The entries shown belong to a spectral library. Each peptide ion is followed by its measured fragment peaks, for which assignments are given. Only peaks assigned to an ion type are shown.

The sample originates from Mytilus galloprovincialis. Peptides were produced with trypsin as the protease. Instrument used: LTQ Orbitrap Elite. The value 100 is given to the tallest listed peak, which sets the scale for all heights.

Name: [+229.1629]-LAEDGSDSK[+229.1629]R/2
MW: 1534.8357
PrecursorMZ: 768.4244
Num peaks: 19
175.119 22 y1
230.170 100 intact tag
315.258 28 a1
343.254 23 b1
414.292 12 b2
543.334 8 b3
602.382 13 y3-NH3
619.409 42 y3
658.360 14 b4
759.908 8 prec-NH3++
861.459 8 y6-NH3
878.490 48 y6
917.439 17 b7
976.481 5 y7-NH3
993.506 7 y7
1122.554 9 y8
1176.563 9 y9-NH3
1193.586 24 y9
1535.839 27 prec
ID confidence: high

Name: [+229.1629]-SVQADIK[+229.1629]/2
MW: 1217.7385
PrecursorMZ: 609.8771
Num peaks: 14
230.170 100 intact tag
289.207 15 a1
317.203 36 b1
376.276 28 y1
388.276 14 a2
416.271 17 b2
489.360 32 y2
544.329 18 b3
604.386 14 y3
615.368 7 b4
675.425 11 y4
730.394 43 b5
803.484 8 y5
1218.746 35 prec
ID confidence: high

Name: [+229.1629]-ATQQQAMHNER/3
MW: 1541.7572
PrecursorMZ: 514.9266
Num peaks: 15
101.071 46 imm Q
110.071 65 imm H
175.119 27 y1
230.171 33 intact tag
252.110 28 internal-HN
273.212 24 a1
301.208 52 b1
384.246 17 b2-H2O
402.255 100 b2
418.205 35 y3
502.319 18 a3
530.313 80 b3
555.263 55 y4
658.370 26 b4
757.344 64 y6
ID confidence: high

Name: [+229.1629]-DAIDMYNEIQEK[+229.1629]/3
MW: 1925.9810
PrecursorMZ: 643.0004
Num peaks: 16
101.071 14 imm Q
102.055 14 imm E
104.053 17 imm M
136.076 100 imm Y
230.171 73 intact tag
345.198 21 b1
376.276 44 y1
416.236 28 b2
487.309 16 y2-H2O
505.318 44 y2
529.319 30 b3
616.351 36 y3-NH3
633.376 67 y3
746.457 16 y4
775.383 66 b5
938.447 29 b6
ID confidence: high

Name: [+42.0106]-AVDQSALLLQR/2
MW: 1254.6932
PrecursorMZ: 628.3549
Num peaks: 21
101.071 32 imm Q
175.119 97 y1
185.128 34 a2
187.108 18 internal-VD-CO
213.124 52 b2
215.103 80 internal-VD
244.093 32 internal-DQ
272.161 49 internal-SAL
286.152 90 y2-NH3
303.178 42 y2
328.150 27 b3
399.235 28 y3-NH3
402.161 23 internal-DQSA
416.262 71 y3
529.347 87 y4
642.430 64 y5
713.468 55 y6
800.500 100 y7
911.529 41 y8-NH3
928.553 35 y8
1043.584 66 y9
ID confidence: high